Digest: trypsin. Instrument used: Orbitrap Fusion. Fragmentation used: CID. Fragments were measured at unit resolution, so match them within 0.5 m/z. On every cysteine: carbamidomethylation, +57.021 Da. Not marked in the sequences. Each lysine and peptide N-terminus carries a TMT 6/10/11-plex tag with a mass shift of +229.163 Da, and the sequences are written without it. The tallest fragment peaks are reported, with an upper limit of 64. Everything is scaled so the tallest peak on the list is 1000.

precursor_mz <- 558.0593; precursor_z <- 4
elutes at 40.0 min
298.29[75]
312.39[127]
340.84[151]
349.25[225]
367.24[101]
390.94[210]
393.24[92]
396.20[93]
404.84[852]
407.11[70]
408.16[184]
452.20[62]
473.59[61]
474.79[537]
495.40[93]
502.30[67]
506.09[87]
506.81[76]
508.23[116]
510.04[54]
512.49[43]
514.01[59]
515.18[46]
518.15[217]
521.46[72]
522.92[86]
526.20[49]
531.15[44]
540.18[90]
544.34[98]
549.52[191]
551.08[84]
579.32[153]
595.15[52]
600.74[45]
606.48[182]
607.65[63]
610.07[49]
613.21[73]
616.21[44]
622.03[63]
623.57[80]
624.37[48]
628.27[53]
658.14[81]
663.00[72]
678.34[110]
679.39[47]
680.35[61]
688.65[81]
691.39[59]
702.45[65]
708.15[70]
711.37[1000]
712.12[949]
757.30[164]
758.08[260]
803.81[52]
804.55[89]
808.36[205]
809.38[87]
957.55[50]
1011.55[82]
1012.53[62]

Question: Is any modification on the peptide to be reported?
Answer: No, none.

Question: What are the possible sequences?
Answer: HQQGQPLSLPVHVADAFR
Conf.: 99%

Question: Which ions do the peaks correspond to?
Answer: b3++ (312.39), b4++ (340.84), b1 (367.24), y3 (393.24), b5++ or y11+++ (404.84), y13+++ (474.79), b2 (495.40), y4 (508.23), b12+++ (518.15), y5 (579.32), y11++ (606.48), b9++ (610.07), y12++ (663.00), y6 (678.34), y6 13C (679.39), b4 (680.35), y13-H2O++ (702.45), b11++ (708.15), y13++ (711.37), b5 (808.36), b5 13C (809.38), y9 (1011.55), y9 13C (1012.53)

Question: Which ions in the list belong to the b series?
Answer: b1, b2, b3, b4, b5, b9, b11 and b12.

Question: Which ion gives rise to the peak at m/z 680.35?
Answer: Peak m/z 680.35 -> b4: the first 4 residues (HQQG), charge 1+.

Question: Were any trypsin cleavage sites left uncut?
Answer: None.